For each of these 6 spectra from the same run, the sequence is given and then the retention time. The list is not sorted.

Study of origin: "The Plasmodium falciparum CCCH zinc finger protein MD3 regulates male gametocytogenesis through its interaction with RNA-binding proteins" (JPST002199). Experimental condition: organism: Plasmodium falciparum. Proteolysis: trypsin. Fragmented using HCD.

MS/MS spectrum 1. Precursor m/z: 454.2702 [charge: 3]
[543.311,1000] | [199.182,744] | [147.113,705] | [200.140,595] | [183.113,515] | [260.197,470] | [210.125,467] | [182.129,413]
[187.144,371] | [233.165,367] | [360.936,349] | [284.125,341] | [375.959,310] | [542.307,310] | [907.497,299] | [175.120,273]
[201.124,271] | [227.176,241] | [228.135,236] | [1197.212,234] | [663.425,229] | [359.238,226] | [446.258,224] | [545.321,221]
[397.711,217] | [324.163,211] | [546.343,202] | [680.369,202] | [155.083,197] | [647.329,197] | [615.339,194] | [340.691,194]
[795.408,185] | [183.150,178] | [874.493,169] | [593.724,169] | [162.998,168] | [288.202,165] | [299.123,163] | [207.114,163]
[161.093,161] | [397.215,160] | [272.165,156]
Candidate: QVIILNHPGEIK
Match confidence: 99%
Fragment ions: y1 at 147.113 | y2 at 260.197 | y4 at 446.258 | y5 at 543.311 | y5²⁺ at 272.165 | y6 at 680.369 | y6²⁺ at 340.691 | y7²⁺ at 397.711 | y8 at 907.497 | b2 at 228.135 | b2-H2O at 210.125 | b6-H2O at 663.425 | b10-H2O²⁺ at 542.307 | a2 at 200.140 | int(PG) at 155.083 | int(II-CO) at 199.182 | int(II) at 227.176 | int(PGE) at 284.125
RT (min): 27.1

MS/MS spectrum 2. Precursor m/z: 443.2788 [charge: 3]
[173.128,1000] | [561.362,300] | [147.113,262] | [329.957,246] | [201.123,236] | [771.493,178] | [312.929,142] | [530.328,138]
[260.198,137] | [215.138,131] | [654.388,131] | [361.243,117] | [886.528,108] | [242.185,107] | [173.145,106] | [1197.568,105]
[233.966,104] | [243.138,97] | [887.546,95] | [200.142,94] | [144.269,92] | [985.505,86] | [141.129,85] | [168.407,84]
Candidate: TVIKDPISLTIK
Match confidence: 99%
Fragment ions: y1 at 147.113 | y2 at 260.198 | y3 at 361.243 | y5 at 561.362 | y7 at 771.493 | y8 at 886.528 | b2 at 201.123 | b6 at 654.388 | y2-H2O at 242.185 | a2 at 173.128 | int(LT) at 215.138
RT (min): 33.1

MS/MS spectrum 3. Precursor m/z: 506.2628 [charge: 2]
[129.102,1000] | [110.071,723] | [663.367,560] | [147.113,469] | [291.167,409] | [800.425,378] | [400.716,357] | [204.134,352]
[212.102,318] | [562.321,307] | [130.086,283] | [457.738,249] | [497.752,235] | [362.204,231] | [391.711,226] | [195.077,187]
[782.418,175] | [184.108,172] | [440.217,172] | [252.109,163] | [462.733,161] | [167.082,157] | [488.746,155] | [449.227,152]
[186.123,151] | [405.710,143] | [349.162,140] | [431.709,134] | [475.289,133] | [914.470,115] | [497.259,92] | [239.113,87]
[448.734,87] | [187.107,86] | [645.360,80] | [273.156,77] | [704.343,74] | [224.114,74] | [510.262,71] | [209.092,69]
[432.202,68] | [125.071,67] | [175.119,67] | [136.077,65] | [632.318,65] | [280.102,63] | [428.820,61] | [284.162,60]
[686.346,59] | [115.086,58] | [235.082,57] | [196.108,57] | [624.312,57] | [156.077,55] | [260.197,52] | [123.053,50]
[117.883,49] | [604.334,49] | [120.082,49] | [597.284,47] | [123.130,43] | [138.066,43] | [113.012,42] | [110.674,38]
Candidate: PNHTSLASGK
Match confidence: 99%
Fragment ions: y1 at 147.113 | y2 at 204.134 | y3 at 291.167 | y4 at 362.204 | y5 at 475.289 | y6 at 562.321 | y7 at 663.367 | y8 at 800.425 | y8²⁺ at 400.716 | y9 at 914.470 | y9²⁺ at 457.738 | b2 at 212.102 | b3 at 349.162 | y1-H2O at 129.102 | y1-NH3 at 130.086 | y2-H2O at 186.123 | y2-NH3 at 187.107 | y3-H2O at 273.156 | y7-H2O at 645.360 | y8-H2O at 782.418 | y8-H2O²⁺ at 391.711 | y9-H2O²⁺ at 448.734 | y9-NH3²⁺ at 449.227 | b2-NH3 at 195.077 | b4-H2O at 432.202 | b6-H2O at 632.318 | a2 at 184.108 | precursor-H2O²⁺ at 497.259 | precursor-NH3²⁺ at 497.752 | int(NH-CO) at 224.114 | int(HT) at 239.113 | int(NH) at 252.109 | imm(H) at 110.071
RT (min): 15.5

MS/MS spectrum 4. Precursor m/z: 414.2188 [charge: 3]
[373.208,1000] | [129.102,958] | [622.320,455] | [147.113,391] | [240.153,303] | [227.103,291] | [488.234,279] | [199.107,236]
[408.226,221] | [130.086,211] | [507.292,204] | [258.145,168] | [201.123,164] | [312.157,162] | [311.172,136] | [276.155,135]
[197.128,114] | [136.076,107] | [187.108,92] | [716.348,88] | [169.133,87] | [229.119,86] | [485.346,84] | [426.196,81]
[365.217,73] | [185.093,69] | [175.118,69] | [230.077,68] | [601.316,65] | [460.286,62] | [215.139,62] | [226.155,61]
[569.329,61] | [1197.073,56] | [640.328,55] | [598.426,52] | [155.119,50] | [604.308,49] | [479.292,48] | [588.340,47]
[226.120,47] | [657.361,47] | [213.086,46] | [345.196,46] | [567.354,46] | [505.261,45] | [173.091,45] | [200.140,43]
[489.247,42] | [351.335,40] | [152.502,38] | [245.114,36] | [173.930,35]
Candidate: EAKPVDIDPEK
Match confidence: 99%
Fragment ions: y1 at 147.113 | y2 at 276.155 | y3 at 373.208 | y3²⁺ at 187.108 | y4 at 488.234 | y5 at 601.316 | y6 at 716.348 | b6 at 640.328 | y1-H2O at 129.102 | y1-NH3 at 130.086 | y2-H2O at 258.145 | b3-H2O at 311.172 | b3-NH3 at 312.157 | b4-H2O at 408.226 | b5-H2O at 507.292 | b6-H2O at 622.320 | a2 at 173.091 | int(PV-CO) at 169.133 | int(DP-CO) at 185.093 | int(PV) at 197.128 | int(PE-CO) at 199.107 | int(AK) at 200.140 | int(DI-CO) at 201.123 | int(DP) at 213.086 | int(KP) at 226.155 | int(PE) at 227.103 | int(DI) at 229.119
RT (min): 19.6

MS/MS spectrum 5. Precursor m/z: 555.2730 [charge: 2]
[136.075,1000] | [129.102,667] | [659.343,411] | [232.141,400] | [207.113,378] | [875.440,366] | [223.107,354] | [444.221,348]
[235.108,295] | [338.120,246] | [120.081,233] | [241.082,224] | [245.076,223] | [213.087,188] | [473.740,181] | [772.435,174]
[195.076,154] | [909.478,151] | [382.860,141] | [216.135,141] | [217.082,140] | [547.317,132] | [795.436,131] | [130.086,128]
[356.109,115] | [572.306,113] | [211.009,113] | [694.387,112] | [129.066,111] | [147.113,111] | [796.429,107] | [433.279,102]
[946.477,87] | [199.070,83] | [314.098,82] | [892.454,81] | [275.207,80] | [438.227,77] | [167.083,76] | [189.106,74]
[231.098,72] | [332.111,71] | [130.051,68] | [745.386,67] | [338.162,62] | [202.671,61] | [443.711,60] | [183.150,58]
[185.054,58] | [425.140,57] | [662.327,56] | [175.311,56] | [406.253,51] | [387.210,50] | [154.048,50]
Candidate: YACLSKPDGR
Match confidence: 99%
Fragment ions: y2 at 232.141 | y4 at 444.221 | y5 at 572.306 | y6 at 659.343 | y7 at 772.435 | y8 at 875.440 | y8²⁺ at 438.227 | y9 at 946.477 | y9²⁺ at 473.740 | b2 at 235.108 | b3 at 338.120 | a2 at 207.113 | int(PD) at 213.087 | int(SK) at 216.135 | imm(Y) at 136.075
RT (min): 17.4

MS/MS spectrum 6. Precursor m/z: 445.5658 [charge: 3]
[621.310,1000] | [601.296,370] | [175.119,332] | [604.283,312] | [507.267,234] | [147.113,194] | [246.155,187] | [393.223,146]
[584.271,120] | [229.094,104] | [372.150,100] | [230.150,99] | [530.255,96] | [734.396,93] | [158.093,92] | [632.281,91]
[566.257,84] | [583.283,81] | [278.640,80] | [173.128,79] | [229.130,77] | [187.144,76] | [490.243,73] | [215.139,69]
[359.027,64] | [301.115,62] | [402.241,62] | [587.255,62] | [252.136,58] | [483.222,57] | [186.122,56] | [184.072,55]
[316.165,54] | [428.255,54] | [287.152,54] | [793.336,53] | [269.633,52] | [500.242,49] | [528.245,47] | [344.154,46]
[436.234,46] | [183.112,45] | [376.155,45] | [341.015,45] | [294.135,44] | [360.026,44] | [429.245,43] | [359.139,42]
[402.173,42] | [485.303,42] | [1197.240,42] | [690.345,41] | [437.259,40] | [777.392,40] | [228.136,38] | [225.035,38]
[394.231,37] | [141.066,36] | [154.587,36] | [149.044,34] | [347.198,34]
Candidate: TKGENAINNFAR
Match confidence: 99%
Fragment ions: y1 at 175.119 | y2 at 246.155 | y3 at 393.223 | y4 at 507.267 | y5 at 621.310 | y6 at 734.396 | b2 at 230.150 | b5 at 530.255 | b6 at 601.296 | y1-NH3 at 158.093 | y2-NH3 at 229.130 | y4-NH3 at 490.243 | y5-NH3 at 604.283 | b6-H2O at 583.283 | b6-NH3 at 584.271 | int(KG) at 186.122 | int(IN) at 228.136 | int(NN) at 229.094 | int(GEN) at 301.115 | int(GENA) at 372.150
RT (min): 20.1